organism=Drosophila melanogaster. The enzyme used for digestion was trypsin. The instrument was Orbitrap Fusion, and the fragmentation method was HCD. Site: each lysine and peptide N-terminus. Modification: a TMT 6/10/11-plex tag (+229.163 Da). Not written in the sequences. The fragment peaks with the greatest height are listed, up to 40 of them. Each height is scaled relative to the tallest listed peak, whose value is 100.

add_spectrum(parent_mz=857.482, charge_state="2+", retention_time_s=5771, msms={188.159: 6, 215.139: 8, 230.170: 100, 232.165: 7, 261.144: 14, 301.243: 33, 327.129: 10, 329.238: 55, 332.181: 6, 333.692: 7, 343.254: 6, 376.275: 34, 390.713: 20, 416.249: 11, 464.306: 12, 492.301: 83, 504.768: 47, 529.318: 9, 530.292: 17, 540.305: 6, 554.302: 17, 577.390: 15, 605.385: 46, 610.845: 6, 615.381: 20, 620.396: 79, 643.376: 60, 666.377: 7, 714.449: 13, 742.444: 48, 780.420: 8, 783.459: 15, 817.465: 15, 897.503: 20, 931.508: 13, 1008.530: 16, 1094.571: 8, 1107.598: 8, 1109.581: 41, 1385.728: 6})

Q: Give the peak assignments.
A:
y1	376.275
y3	620.396
y4	783.459
y5	897.503
y7	1109.581
y9	1385.728
b1	329.238
b2	492.301
b3	605.385
b5	817.465
b6	931.508
b7	1094.571
a1	301.243
a2	464.306
a3	577.390
internal PDN	327.129
whole tag	230.170

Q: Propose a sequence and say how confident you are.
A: VYLPDNYPFK (0.99)

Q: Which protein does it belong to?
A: Ubiquitin-conjugating enzyme E2 H (UbcE2H, Q7JW03), residues 55 to 64.

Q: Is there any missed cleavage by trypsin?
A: None.

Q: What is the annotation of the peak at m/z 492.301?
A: That peak, m/z 492.301, is b2: the first 2 residues (VY), charge 1+.